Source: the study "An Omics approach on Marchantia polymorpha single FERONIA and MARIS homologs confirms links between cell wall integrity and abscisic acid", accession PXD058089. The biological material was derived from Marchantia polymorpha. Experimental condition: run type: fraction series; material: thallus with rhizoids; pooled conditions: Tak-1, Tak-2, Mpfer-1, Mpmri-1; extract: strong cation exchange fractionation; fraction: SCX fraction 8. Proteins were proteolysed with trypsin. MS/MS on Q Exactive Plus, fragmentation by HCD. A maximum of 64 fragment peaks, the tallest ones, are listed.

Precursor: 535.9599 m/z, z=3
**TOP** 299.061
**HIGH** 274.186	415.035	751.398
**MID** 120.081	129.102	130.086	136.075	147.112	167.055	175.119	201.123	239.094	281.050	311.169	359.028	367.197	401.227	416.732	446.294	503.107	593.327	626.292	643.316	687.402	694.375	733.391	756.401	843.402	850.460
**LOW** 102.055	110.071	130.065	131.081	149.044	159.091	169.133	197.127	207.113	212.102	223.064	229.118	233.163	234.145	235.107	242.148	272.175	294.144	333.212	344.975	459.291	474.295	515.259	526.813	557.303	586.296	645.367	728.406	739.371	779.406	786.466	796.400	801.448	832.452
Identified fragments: {"y1 +K": 147.11, "y3 +SV": 333.21, "y4 +L": 446.29, "y5 +M[+15.9949]": 593.33, "y6 +T": 694.38, "y7 +G": 751.40, "y8 +V": 850.46, "b2 +NP": 212.10, "b3 +V": 311.17, "b5 +FG": 515.26, "b6 +A": 586.30, "b7 +G": 643.32, "b8 +L": 756.40, "y1-H2O": 129.10, "y1-NH3": 130.09, "y7-CH4SO": 687.40, "y7-H2O": 733.39, "y7-H2O 2+": 367.20, "y8-CH4SO": 786.47, "y8-H2O": 832.45, "y8-H2O 2+": 416.73, "b3-NH3": 294.14, "b7-NH3": 626.29, "b8-NH3": 739.37, "a8": 728.41, "int(AGL)": 242.15, "imm F": 120.08}
Best hit: NPVFGAGLVGTM[+15.9949]LSVK (0.99)
Mods: oxidation on M12
Calculated monoisotopic mass: 1604.8596 Da
Mass error: -1.1 ppm
Matched intensity: 41%
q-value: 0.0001
Order taken from the database: N1-P2, F4-G5, S14-V15